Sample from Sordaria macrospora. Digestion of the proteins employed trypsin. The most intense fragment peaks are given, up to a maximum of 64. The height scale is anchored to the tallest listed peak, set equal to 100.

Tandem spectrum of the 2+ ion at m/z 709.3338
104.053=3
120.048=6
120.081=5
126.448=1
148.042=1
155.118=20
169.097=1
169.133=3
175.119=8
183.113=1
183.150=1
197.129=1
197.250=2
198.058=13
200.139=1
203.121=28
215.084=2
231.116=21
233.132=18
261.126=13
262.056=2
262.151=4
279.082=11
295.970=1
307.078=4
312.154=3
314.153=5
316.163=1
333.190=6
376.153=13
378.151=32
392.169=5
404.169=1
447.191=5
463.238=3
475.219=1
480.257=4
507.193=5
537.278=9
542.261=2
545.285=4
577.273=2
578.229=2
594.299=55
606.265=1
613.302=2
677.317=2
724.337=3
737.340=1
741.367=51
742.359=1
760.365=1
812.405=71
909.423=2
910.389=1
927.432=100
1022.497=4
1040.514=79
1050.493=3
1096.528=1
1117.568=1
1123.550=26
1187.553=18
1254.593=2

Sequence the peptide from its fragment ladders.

The precursor m/z of 709.3338 at charge 2+ translates to a neutral mass of 1416.653 Da.

The y series goes from the C-terminus, and its starting value is water plus a proton (19.018):
y1 175.119: +156.101 = R
y2 262.151: +87.032 = S
y3 333.190: +71.039 = A
y4 480.257: +147.067 = F
y5 537.278: +57.021 = G
y6 594.299: +57.021 = G
y7 741.367: +147.068 = F
y8 812.405: +71.038 = A
y9 927.432: +115.027 = D
y10 1040.514: +113.082 = L/I
y11 1187.553: +147.039 = M(+15.99)
Taking the last y ion from MH+ leaves 230.11 = a gap that could be E + T, or M + V

b ions: N-terminus first, starting mass one proton (1.007):
b2 231.116: +230.109 = a gap that could be E + T, or M + V
b3 378.151: +147.035 = M(+15.99)
b5 606.265: +228.114 = a gap that could be D + L/I, or E + V

So far the sequence reads {230.109}M[Oxidation]LDAFGGFASR, with masses in place of the unread parts. Each L may be isoleucine.

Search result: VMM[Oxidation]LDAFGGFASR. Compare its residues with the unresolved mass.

230.109: VM, 230.109 by calculation
Calculated mass 1416.653 Da; observed 1416.653 Da.

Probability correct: 99%
Labelled peaks:
- 104.05: M immonium
- 120.08: F immonium
- 175.12: y1
- 203.12: a2
- 231.12: b2
- 233.13: int(M[Oxidation]L-CO)
- 261.13: int(M[Oxidation]L)
- 262.15: y2
- 279.08: int(MM[Oxidation])
- 314.15: b3-CH4SO
- 316.16: y3-NH3
- 333.19: y3
- 376.15: int(M[Oxidation]LD)
- 378.15: b3
- 392.17: int(MM[Oxidation]L)
- 447.19: int(M[Oxidation]LDA)
- 480.26: y4
- 507.19: int(MM[Oxidation]LD)
- 537.28: y5
- 542.26: b5-CH4SO
- 577.27: y6-NH3
- 594.30: y6
- 606.27: b5
- 613.30: b6-CH4SO
- 724.34: y7-NH3
- 741.37: y7
- 760.37: b7-CH4SO
- 812.41: y8
- 909.42: y9-H2O
- 927.43: y9
- 1022.50: y10-H2O
- 1040.51: y10
- 1123.55: y11-CH4SO
- 1187.55: y11
- 1254.59: y12-CH4SO